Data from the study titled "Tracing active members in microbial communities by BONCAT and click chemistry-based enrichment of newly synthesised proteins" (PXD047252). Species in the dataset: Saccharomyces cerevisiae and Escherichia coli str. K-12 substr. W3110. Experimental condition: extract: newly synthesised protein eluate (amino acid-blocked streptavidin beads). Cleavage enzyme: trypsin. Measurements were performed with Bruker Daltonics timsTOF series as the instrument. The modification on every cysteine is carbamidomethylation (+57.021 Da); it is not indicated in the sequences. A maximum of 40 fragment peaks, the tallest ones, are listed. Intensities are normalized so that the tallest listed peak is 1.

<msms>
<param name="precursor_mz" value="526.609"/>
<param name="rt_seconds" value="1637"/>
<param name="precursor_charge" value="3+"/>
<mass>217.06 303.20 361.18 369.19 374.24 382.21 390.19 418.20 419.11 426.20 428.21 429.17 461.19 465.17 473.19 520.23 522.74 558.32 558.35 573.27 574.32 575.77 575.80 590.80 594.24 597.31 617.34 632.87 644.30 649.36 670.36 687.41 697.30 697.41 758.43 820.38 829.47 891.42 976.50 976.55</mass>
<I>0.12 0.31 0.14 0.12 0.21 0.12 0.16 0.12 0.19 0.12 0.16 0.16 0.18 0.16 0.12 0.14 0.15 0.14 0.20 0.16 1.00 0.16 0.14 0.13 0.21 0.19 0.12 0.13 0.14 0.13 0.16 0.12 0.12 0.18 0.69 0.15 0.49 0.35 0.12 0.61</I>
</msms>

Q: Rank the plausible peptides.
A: {"GTADEKFAALEAAGVK": 0.99}

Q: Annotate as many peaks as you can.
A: 574.32 y6, 758.43 y8, 976.55 y10, 829.47 y9, 891.42 b9, 303.20 y3, 374.24 y4, 820.38 b8, 687.41 y7, 617.34 y12^2+

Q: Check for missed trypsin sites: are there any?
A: Yes: after K6 (1 in all).

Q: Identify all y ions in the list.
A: y3, y4, y6, y7, y8, y9, y10 and y12.